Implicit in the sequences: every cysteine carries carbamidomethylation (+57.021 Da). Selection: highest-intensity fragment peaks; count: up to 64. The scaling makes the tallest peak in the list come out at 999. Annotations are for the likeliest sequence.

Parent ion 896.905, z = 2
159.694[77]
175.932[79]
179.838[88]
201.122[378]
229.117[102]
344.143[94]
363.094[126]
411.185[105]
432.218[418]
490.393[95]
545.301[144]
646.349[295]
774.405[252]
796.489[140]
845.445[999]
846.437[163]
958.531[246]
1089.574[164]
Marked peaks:
mz,ion
201.122,a2
229.117,b2
344.143,b3
363.094,DSC internal
432.218,y3
545.301,y4
646.349,y5
774.405,y6
845.445,y7
958.531,y8
Candidate peptides:
1) DIDSCDELAQTIQER (99%)
Modifications: only the fixed ones
Chemical formula: C71H117N21O31S
Theoretical neutral mass: 1791.7945 Da
Share of listed intensity explained: 77%
Bonds covered: 8 of 14
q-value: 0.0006
From protein: Cathepsin L 1 (GSPATT00020990001, Q94714)
Location: 223-237
Organism: Paramecium tetraurelia

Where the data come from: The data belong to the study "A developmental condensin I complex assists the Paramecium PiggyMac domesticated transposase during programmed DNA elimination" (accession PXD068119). Taxon: Paramecium tetraurelia. The study asks how the Paramecium PiggyMac (Pgm) domesticated transposase and its PgmL partners are targeted during programmed DNA elimination. Proximity labelling proteomes of Pgm and PgmL4a revealed condensin I subunits, and immunoprecipitations of a developmental condensin tested its physical links to the cleavage machinery. Proximity-labelled proteins separated in gel; plugs destained, reduced (DTT), alkylated (IAA), trypsin digested, ZipTip desalted; nano-LC C18 98-min gradient on Q Exactive Plus, positive mode, Top20 HCD DDA. Digestion enzyme: trypsin.